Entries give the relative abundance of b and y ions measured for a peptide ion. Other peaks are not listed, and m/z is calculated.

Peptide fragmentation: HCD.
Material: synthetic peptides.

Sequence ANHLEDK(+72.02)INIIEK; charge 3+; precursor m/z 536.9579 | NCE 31
* x:1220.627, height:1, label:b10
* x:1107.543, height:7, label:b9
* x:993.500, height:8, label:b8
* x:929.567, height:2, label:y7
* x:880.416, height:27, label:b7
* x:731.880, height:4, label:b12++
* x:729.451, height:15, label:y6
* x:712.393, height:6, label:y11++
* x:680.300, height:13, label:b6
* x:616.366, height:44, label:y5
* x:610.817, height:3, label:b10++
* x:565.273, height:8, label:b5
* x:554.275, height:7, label:b9++
* x:502.324, height:9, label:y4
* x:465.287, height:3, label:y7++
* x:440.712, height:3, label:b7++
* x:436.230, height:6, label:b4
* x:389.239, height:21, label:y3
* x:340.654, height:1, label:b6++
* x:323.146, height:15, label:b3
* x:283.140, height:6, label:b5++
* x:276.155, height:100, label:y2
* x:162.077, height:1, label:b3++
* x:147.113, height:66, label:y1

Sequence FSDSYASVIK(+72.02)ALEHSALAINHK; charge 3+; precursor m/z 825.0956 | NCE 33
* x:1803.012, height:9, label:y16
* x:1715.980, height:4, label:y15
* x:1616.912, height:31, label:y14
* x:1503.828, height:48, label:y13
* x:1303.712, height:100, label:y12
* x:1232.675, height:51, label:y11
* x:1164.087, height:42, label:b21++
* x:1163.605, height:31, label:y21++
* x:1120.089, height:34, label:y20++
* x:1119.591, height:63, label:y10
* x:1062.576, height:29, label:y19++
* x:1019.060, height:36, label:y18++
* x:990.548, height:75, label:y9
* x:946.475, height:5, label:b17++
* x:937.528, height:97, label:y17++
* x:902.010, height:99, label:y16++
* x:858.494, height:34, label:y15++
* x:853.489, height:60, label:y8
* x:808.960, height:82, label:y14++
* x:766.457, height:30, label:y7
* x:752.418, height:49, label:y13++
* x:695.420, height:28, label:y6
* x:671.267, height:7, label:b6
* x:652.359, height:21, label:y12++
* x:616.841, height:7, label:y11++
* x:600.230, height:10, label:b5
* x:582.336, height:42, label:y5
* x:511.299, height:33, label:y4
* x:495.778, height:8, label:y9++
* x:437.167, height:54, label:b4
* x:398.215, height:78, label:y3
* x:350.135, height:45, label:b3
* x:284.172, height:65, label:y2
* x:235.108, height:100, label:b2
* x:147.113, height:19, label:y1

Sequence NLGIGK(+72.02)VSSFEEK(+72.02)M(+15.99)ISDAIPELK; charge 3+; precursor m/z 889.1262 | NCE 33
* x:1333.663, height:5, label:b12
* x:1332.708, height:5, label:y11
* x:1204.621, height:6, label:b11
* x:1132.592, height:8, label:y10
* x:1075.578, height:13, label:b10
* x:985.556, height:9, label:y9
* x:872.472, height:20, label:y8
* x:785.440, height:5, label:y7
* x:754.446, height:8, label:b7
* x:486.292, height:100, label:y4
* x:398.240, height:4, label:b4
* x:285.156, height:14, label:b3
* x:260.197, height:24, label:y2
* x:228.134, height:23, label:b2
* x:147.113, height:35, label:y1

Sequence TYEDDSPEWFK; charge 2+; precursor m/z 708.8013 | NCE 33
* x:1152.484, height:12, label:y9
* x:1023.442, height:13, label:y8
* x:908.415, height:8, label:y7
* x:793.388, height:22, label:y6
* x:706.356, height:39, label:y5
* x:609.303, height:4, label:y4
* x:480.261, height:46, label:y3
* x:394.161, height:6, label:b3
* x:353.682, height:2, label:y5++
* x:294.181, height:37, label:y2
* x:265.118, height:100, label:b2
* x:147.113, height:46, label:y1

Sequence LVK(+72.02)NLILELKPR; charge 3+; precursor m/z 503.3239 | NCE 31
* x:1095.688, height:13, label:y9
* x:981.646, height:24, label:y8
* x:868.561, height:43, label:y7
* x:755.477, height:96, label:y6
* x:753.487, height:8, label:b6
* x:697.940, height:21, label:y11++
* x:648.406, height:100, label:y10++
* x:642.393, height:59, label:y5
* x:640.403, height:27, label:b5
* x:548.348, height:26, label:y9++
* x:527.319, height:28, label:b4
* x:513.351, height:56, label:y4
* x:491.326, height:13, label:y8++
* x:434.784, height:13, label:y7++
* x:413.276, height:23, label:b3
* x:400.267, height:25, label:y3
* x:378.242, height:9, label:y6++
* x:321.700, height:10, label:y5++
* x:320.705, height:2, label:b5++
* x:272.172, height:54, label:y2
* x:264.163, height:1, label:b4++
* x:257.179, height:14, label:y4++
* x:213.160, height:26, label:b2
* x:175.119, height:29, label:y1

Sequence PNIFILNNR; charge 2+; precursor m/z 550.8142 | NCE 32
* x:1003.568, height:33, label:y8
* x:889.525, height:36, label:y7
* x:776.441, height:76, label:y6
* x:698.424, height:1, label:b6
* x:629.373, height:49, label:y5
* x:585.340, height:2, label:b5
* x:516.289, height:39, label:y4
* x:502.288, height:1, label:y8++
* x:472.255, height:8, label:b4
* x:445.266, height:1, label:y7++
* x:403.205, height:14, label:y3
* x:325.187, height:32, label:b3
* x:315.190, height:1, label:y5++
* x:289.162, height:4, label:y2
* x:212.103, height:100, label:b2
* x:175.119, height:9, label:y1

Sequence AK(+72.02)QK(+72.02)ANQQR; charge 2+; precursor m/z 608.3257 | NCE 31
* x:944.491, height:100, label:y7
* x:913.474, height:1, label:b7
* x:816.432, height:46, label:y6
* x:785.415, height:1, label:b6
* x:671.372, height:3, label:b5
* x:616.316, height:42, label:y5
* x:600.335, height:19, label:b4
* x:572.807, height:11, label:y8++
* x:545.279, height:51, label:y4
* x:472.749, height:7, label:y7++
* x:431.236, height:11, label:y3
* x:408.720, height:3, label:y6++
* x:400.219, height:21, label:b3
* x:303.178, height:12, label:y2
* x:272.160, height:78, label:b2
* x:175.119, height:18, label:y1